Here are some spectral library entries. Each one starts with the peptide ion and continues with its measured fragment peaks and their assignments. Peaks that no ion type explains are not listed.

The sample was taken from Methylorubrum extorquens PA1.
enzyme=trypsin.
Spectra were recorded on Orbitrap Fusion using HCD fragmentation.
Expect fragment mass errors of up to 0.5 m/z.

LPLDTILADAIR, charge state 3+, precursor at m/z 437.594
157.1, 19 [y1-H2O]; 175.2, 29 [y1]; 183.1, 18 [a2]; 211.2, 11 [b2]; 288.1, 10 [y2]; 324.2, 7 [b3]; 359.2, 82 [y3]; 360.1, 10 [y3 isotope]; 457.3, 10 [y4-NH3]; 474.2, 69 [y4]
475.2, 13 [y4 isotope]; 494.2, 7 [y9++]; 512.4, 13 [b10++ or a5]; 522.4, 27 [b5-H2O]; 540.4, 32 [b5]; 545.4, 100 [y5]; 546.4, 30 [y5 isotope]; 635.4, 8 [b6-H2O]; 653.5, 14 [b6]; 658.5, 39 [y6]
659.5, 11 [y6 isotope]
Reliability: firm

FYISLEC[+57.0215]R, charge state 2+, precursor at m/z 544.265
136.1, 36 [immonium Y]; 283.1, 100 [a2]; 311.1, 49 [b2]; 335.3, 12 [y2]; 446.3, 8 [y3-H2O]; 577.4, 8 [y4]; 664.4, 94 [y5]; 665.3, 18 [y5 isotope]; 777.5, 71 [y6]; 778.5, 14 [y6 isotope]
Reliability: good

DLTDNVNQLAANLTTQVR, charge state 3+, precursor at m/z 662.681
201.2, 81 [a2]; 229.1, 72 [b2]; 274.3, 55 [y2]; 503.3, 90 [y4]; 559.4, 42 [b5]; 604.3, 100 [y5]; 605.3, 34 [y5 isotope]; 658.3, 44 [b6]; 717.6, 42 [y6]; 771.9, 49 [y14++]
857.1, 42 [b16++]; 900.4, 42 [b8]; 902.6, 59 [y8]; 973.7, 63 [y9]
Reliability: firm